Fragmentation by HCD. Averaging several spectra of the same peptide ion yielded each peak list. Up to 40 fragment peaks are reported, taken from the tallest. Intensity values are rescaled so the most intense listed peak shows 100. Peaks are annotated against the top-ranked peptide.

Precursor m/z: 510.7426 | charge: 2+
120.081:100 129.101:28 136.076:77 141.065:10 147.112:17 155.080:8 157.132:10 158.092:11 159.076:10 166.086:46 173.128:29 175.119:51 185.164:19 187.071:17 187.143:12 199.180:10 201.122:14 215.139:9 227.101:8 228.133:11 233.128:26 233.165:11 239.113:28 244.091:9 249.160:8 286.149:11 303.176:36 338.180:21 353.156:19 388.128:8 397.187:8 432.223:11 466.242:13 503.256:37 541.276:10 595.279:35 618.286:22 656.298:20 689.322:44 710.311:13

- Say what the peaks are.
  175.12 = y1, 303.18 = y2, 432.22 = y3, 503.26 = y4, 618.29 = y5, 689.32 = y6, 158.09 = y1-NH3, 286.15 = y2-NH3, 155.08 = b2-CH4SO

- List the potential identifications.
  M[Oxidation]AIADAEQR, almost certain, 99%